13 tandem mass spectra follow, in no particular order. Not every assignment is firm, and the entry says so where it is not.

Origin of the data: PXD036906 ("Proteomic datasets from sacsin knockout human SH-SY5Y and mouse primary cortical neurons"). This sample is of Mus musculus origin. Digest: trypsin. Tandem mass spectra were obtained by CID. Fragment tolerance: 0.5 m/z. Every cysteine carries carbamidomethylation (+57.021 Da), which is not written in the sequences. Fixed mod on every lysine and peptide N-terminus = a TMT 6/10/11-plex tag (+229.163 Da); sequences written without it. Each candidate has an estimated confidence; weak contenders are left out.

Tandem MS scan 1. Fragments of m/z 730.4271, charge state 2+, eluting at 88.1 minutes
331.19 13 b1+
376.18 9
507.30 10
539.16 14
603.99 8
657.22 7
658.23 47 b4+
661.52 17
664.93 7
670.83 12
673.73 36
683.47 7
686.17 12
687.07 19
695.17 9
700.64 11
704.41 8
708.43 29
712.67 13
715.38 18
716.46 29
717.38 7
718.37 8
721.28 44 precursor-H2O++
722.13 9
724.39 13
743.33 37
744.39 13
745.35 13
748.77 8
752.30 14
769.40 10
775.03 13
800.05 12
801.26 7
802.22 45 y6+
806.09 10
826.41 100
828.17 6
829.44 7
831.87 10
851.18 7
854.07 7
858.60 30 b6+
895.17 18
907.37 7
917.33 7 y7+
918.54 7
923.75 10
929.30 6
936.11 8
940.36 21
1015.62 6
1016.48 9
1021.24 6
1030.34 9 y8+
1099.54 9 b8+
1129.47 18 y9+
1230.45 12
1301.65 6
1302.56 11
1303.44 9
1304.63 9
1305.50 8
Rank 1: TVLDLSLQWR - confident
Calculated monoisotopic mass: 1458.8398 Da | Share of listed intensity explained: 23% | Source protein: Tether containing UBX domain for GLUT4 (Aspscr1, Q8VBT9)

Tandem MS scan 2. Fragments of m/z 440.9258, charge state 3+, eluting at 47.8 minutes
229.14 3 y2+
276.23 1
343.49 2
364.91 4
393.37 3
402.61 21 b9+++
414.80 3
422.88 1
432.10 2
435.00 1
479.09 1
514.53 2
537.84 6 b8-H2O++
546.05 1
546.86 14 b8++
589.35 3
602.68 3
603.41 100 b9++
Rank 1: HIAAFHSVLP - fairly confident
Calculated monoisotopic mass: 1319.7553 Da | Share of listed intensity explained: 84% | Source protein: Protein SCO2 homolog, mitochondrial (Sco2, Q8VCL2)

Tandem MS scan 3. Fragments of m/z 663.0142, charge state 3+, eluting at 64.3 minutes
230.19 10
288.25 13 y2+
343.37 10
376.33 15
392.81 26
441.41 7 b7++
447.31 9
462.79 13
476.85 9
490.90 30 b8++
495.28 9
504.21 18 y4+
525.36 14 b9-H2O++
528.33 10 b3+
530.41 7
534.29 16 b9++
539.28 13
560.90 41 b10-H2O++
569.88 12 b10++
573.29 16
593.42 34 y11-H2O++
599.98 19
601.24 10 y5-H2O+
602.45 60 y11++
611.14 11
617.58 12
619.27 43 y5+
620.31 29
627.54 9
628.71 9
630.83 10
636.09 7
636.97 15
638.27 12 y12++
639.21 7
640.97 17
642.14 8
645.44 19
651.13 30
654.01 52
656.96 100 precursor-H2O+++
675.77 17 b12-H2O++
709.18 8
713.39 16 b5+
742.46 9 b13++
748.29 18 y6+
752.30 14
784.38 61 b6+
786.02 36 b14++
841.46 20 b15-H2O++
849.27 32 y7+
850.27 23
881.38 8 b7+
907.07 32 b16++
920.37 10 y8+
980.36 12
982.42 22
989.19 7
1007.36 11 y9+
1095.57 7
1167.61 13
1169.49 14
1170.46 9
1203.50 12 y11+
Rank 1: QGIGQAPVSATEDSEIR - confident
Calculated monoisotopic mass: 1986.0221 Da | Share of listed intensity explained: 57% | Source protein: AarF domain-containing protein kinase 1 (Adck1, Q9D0L4)

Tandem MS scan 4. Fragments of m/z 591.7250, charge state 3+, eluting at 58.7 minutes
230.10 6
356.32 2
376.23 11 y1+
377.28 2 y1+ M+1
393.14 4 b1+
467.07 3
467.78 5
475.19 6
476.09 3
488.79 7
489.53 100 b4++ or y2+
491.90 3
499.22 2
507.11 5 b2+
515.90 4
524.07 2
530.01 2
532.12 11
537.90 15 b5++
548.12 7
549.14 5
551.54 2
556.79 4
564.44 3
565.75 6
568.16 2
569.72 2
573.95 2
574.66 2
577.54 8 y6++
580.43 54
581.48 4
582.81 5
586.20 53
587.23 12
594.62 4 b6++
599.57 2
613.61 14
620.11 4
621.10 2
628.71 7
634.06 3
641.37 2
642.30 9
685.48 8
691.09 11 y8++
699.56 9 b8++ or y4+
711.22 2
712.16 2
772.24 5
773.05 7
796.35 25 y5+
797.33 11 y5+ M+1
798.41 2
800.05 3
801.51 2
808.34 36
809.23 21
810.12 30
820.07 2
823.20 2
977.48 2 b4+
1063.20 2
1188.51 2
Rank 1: YNLKPIPLK - confident
Calculated monoisotopic mass: 1772.1533 Da | Share of listed intensity explained: 35% | Source protein: Serine/threonine-protein phosphatase 1 regulatory subunit 10 (Ppp1r10, Q80W00)

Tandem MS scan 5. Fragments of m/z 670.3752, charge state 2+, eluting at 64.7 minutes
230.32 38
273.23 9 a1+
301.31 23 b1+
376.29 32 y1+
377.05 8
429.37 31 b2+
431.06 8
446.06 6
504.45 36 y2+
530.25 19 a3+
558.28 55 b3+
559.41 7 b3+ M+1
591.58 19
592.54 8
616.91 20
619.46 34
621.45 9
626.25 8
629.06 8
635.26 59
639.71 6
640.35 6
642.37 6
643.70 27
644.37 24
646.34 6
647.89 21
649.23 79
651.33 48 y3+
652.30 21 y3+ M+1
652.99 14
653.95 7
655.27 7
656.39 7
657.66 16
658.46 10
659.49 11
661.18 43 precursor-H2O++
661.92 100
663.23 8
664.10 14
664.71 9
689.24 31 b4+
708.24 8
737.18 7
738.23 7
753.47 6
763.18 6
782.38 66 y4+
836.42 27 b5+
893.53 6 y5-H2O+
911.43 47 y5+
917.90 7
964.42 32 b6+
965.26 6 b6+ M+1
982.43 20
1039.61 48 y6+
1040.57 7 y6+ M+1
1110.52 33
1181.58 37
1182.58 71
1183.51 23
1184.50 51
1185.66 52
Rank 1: AQEMFQK - confident
Calculated monoisotopic mass: 1338.7372 Da | Share of listed intensity explained: 39%

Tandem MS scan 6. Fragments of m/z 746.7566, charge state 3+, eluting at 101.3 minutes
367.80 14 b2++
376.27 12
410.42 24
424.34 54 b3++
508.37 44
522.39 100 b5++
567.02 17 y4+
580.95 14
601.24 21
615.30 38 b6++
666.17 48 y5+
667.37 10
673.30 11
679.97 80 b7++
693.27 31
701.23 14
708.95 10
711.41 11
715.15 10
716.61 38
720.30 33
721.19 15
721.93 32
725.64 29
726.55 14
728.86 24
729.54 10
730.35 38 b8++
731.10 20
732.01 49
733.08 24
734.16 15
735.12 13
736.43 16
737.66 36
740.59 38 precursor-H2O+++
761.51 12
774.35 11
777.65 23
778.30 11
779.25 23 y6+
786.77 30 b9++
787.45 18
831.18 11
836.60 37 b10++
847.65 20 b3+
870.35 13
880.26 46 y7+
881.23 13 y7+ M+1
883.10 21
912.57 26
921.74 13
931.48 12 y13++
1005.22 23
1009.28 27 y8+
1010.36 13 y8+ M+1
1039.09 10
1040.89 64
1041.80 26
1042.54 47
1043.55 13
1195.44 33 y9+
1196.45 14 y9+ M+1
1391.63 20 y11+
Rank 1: FKLPVWETIVCTMR - confident
Calculated monoisotopic mass: 2237.2470 Da | Share of listed intensity explained: 44% | Source protein: AH receptor-interacting protein (Aip, O08915)

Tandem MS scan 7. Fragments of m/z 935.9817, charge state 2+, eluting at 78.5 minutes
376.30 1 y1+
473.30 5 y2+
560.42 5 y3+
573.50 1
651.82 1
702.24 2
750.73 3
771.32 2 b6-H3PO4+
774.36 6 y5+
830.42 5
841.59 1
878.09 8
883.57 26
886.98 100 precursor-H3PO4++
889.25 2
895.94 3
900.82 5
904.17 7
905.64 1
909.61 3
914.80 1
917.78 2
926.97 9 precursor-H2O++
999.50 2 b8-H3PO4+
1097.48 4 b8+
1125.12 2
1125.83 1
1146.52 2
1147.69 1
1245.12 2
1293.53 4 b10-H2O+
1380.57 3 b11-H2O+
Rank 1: GSAQES[Phospho]LDTISPK - confident
Calculated monoisotopic mass: 1869.9491 Da | Share of listed intensity explained: 65% | Source protein: Microtubule-associated protein 2 (Map2, P20357)

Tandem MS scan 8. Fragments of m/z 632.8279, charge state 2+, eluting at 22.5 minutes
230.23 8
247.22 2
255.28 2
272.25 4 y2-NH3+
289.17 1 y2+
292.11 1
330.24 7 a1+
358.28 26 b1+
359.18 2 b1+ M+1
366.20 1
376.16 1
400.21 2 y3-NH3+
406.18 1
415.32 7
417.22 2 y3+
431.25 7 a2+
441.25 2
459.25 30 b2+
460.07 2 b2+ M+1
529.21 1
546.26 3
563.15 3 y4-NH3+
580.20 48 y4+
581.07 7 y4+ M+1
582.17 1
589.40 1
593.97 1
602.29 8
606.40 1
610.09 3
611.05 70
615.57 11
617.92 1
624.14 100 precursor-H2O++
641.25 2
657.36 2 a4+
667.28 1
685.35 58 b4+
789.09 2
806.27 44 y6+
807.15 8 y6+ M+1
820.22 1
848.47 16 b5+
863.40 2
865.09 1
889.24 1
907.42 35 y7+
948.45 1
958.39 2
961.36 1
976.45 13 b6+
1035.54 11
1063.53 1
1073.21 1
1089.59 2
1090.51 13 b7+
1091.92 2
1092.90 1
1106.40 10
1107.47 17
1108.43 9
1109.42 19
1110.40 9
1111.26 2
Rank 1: QTPEYQNR - confident
Calculated monoisotopic mass: 1263.6411 Da | Share of listed intensity explained: 65% | Source protein: Lysosomal acid phosphatase (Acp2, P24638)

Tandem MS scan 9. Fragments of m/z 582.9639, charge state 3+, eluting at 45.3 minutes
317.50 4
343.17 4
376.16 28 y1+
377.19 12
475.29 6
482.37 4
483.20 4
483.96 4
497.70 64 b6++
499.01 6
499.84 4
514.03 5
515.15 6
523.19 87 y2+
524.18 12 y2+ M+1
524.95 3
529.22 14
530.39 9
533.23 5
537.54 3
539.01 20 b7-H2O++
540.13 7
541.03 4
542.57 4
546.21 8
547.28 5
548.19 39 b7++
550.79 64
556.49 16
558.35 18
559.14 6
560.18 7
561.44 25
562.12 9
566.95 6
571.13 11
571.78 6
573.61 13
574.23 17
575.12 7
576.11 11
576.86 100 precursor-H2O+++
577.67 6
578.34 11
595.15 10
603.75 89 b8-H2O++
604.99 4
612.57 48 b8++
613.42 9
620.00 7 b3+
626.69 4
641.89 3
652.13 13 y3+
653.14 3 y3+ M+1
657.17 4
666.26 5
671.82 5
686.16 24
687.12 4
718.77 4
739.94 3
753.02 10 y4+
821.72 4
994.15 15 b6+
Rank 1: EM[Oxidation]NPNYTEFK - fairly confident
Calculated monoisotopic mass: 1745.8700 Da | Share of listed intensity explained: 55%

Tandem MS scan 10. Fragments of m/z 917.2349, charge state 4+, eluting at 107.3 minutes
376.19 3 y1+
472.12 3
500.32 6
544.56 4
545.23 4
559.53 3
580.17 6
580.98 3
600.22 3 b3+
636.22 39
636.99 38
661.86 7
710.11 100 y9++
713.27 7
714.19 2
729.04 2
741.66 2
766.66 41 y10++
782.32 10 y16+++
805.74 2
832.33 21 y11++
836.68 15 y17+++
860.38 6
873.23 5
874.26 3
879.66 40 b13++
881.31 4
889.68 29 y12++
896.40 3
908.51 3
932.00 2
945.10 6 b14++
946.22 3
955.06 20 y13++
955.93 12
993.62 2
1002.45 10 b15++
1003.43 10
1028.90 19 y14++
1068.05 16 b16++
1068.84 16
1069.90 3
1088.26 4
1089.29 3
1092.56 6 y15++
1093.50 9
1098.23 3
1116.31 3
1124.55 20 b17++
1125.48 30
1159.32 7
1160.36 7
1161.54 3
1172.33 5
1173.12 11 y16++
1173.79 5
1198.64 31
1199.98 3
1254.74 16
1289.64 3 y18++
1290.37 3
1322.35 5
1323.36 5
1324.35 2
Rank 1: IEQLCSGAAYCQFMDMLFPGSIALKK - confident
Calculated monoisotopic mass: 3664.9098 Da | Share of listed intensity explained: 52% | Source protein: Microtubule-associated protein RP/EB family member 1 (Mapre1, Q61166)

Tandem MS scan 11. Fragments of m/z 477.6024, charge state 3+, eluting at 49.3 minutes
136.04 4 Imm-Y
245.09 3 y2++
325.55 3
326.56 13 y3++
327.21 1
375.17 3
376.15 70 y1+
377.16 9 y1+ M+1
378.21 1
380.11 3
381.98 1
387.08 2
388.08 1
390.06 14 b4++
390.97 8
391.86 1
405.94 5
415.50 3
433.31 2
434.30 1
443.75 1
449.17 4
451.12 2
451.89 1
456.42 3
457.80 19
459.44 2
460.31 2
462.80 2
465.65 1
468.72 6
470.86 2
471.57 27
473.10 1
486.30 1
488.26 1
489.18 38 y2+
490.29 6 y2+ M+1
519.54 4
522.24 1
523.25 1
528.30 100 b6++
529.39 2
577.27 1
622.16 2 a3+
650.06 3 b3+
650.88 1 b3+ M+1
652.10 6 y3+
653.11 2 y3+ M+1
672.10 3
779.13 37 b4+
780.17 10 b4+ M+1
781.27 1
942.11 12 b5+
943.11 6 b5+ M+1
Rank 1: EYQEYLK - confident
Calculated monoisotopic mass: 1429.7859 Da | Share of listed intensity explained: 72%

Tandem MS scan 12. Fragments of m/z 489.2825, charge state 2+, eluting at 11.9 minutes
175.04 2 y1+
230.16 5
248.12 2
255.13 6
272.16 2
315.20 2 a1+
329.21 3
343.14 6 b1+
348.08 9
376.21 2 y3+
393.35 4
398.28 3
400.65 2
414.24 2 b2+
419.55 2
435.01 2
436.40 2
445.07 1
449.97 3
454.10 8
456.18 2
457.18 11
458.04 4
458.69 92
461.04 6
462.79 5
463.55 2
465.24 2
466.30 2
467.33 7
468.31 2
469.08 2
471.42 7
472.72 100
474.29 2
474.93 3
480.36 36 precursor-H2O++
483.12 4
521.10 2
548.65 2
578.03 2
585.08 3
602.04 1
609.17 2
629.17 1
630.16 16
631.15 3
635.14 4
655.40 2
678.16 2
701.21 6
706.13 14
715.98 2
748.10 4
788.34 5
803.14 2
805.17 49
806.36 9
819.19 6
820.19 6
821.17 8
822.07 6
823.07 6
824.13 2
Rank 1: IATSNSR - leaning or LAQSSSR - doubtful
The fragments do not clearly separate these candidates.

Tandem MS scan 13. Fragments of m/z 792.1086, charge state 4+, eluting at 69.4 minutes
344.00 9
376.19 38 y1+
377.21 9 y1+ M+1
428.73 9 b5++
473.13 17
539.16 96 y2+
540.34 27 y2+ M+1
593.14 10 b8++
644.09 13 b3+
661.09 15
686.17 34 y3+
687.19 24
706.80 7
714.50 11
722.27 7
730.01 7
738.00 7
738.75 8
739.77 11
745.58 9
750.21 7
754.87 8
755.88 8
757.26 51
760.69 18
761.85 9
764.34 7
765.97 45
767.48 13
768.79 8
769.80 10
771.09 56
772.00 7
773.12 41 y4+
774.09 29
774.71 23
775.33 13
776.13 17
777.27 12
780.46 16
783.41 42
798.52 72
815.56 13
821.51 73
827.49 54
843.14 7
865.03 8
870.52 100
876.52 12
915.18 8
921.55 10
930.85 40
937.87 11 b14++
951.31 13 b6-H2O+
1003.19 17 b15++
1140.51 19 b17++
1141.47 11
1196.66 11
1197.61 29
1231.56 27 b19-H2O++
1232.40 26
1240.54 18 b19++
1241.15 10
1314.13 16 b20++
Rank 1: HNYPDLTDQDCNGDMCNLSFYK - confident
Calculated monoisotopic mass: 3164.4044 Da | Share of listed intensity explained: 28% | Source protein: Opioid growth factor receptor (Ogfr, Q99PG2)